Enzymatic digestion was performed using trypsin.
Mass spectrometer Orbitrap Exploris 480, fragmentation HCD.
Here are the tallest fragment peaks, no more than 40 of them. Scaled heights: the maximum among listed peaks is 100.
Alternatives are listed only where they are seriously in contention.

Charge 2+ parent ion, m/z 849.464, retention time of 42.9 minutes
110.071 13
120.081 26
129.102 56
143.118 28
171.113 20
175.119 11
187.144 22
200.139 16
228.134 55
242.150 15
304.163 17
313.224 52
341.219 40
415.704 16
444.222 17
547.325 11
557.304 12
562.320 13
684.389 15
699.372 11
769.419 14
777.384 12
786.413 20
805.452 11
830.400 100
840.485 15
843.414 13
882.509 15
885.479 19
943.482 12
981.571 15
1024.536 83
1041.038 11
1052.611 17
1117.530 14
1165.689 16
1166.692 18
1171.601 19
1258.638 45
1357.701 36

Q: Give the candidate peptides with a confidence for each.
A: VAGIVSFPGWHWLTK
Probability: 99%

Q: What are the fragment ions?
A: 110.071: immonium H, 120.081: immonium F, 129.102: y1-H2O+, 143.118: a2+, 171.113: b2+, 200.139: a3+, 228.134: b3+, 242.150: internal AGI, 313.224: a4+, 341.219: b4+, 547.325: y4+, 684.389: y5+, 777.384: internal PGWHWL, 1024.536: y8+, 1171.601: y9+, 1258.638: y10+, 1357.701: y11+

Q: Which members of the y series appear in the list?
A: y4, y5, y8, y9, y10 and y11.

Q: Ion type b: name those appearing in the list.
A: b2, b3 and b4.